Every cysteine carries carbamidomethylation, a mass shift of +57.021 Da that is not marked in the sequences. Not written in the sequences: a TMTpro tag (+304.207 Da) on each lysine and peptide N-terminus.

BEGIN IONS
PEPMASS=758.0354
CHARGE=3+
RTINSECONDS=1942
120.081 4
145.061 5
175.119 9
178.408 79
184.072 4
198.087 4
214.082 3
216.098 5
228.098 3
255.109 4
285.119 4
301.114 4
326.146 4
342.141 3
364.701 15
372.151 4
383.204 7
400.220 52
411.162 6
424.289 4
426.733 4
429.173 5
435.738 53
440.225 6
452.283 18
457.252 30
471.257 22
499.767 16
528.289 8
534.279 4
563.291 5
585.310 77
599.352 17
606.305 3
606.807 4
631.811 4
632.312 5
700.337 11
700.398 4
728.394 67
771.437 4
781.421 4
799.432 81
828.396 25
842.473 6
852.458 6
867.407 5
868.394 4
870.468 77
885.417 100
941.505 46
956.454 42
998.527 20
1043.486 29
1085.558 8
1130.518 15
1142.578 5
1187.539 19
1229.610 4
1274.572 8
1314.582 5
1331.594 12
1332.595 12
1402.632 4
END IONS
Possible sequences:
  FFEAAAGSGSSAGAGDGAGPQR (firm)
Chemical formula: C90[13C]7H147N27[15N]2O34
Theoretical neutral mass: 2271.0841 Da
Precursor mass error: +0.1 ppm
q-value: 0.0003
From protein: Uncharacterized protein MISP3 (MISP3, Q96FF7)
Residues: 102-123
Protein's organism: Homo sapiens
Stretches of unproven order: A14-G15, G19-Q21
Peak assignments:
mz,ion
175.119,y1 +R
457.252,y4 +GPQ
528.289,y5 +A
585.310,y6 +G
700.337,y7 +D
828.396,y9 +AG
885.417,y10 +G
956.454,y11 +A
1043.486,y12 +S
1130.518,y13 +S
1187.539,y14 +G
1274.572,y15 +S
1331.594,y16 +G
1402.632,y17 +A
452.283,b1 +F
599.352,b2 +F
728.394,b3 +E
799.432,b4 +A
870.468,b5 +A
941.505,b6 +A
998.527,b7 +G
1085.558,b8 +S
1142.578,b9 +G
1229.610,b10 +S
383.204,y3-17
440.225,y4-17
867.407,y10-18
868.394,y10-17
781.421,b4-18
852.458,b5-18
424.289,a1
700.398,a3
771.437,a4
842.473,a5
145.061,int. GS
198.087,int. AGS-18
216.098,int. AGS
301.114,int. GAGD
120.081,F immonium
1332.595,y16+i

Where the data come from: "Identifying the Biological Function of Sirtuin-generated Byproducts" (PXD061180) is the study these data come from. The biological material was derived from Homo sapiens. Conditions of this sample: strain: HCT116; material: cell lysate; extract: soluble fraction after 48-58 °C heat gradient; multiplexed treatments: water control, O-acetyl-ADP-ribose, ADP-ribose, nicotinamide, NAD, AMP (1 mM each). The protein sample was treated with trypsin for digestion. Spectra from Orbitrap Fusion Lumos, fragmentation method HCD.